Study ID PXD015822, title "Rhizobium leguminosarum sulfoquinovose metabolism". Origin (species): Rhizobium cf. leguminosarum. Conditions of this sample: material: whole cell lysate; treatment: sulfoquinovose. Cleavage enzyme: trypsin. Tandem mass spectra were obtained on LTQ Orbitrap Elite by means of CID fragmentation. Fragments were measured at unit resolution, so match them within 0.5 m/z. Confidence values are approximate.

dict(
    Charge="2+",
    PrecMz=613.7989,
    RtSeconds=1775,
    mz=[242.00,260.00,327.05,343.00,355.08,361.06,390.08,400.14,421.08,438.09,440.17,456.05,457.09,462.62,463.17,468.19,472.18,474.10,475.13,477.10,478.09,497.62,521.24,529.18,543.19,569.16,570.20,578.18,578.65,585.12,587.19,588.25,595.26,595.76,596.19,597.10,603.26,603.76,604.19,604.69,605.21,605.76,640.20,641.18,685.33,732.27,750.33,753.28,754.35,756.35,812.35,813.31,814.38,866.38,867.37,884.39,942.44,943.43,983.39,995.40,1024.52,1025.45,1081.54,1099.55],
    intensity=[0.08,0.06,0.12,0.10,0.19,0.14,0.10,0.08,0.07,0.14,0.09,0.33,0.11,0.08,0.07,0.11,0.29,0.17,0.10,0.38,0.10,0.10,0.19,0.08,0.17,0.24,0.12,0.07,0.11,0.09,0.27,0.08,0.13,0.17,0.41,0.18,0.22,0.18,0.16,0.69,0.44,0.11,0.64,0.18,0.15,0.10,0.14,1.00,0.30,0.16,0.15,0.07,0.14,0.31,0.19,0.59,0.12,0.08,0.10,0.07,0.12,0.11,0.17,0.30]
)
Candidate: SDGTILYSNEK
Probability: 0.99
Elemental formula: C52H83N13O21 | Theoretical neutral mass: 1225.5826 Da | Precursor error: +0.5 ppm | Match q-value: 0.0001 | Order not shown by the fragments: S1-D2, N9-K11
Ion assignments:
  753.28 y(6)
  604.69 p-18^2+
  640.20 y(5)
  477.10 y(4)
  456.05 b(5)-18
  866.38 y(7)
  754.35 y(6) iso1
  587.19 b(6)
  569.16 b(6)-18
  867.37 y(7) iso1
  641.18 y(5) iso1
  474.10 b(5)
  750.33 b(7)
  361.06 b(4)
  1024.52 y(9)
  570.20 b(6)-18 iso1
  457.09 b(5)-18 iso1
  478.09 y(4) iso1
  390.08 y(3)
  732.27 b(7)-18
  343.00 b(4)-18
  588.25 b(6) iso1
  242.00 b(3)-18
  260.00 b(3)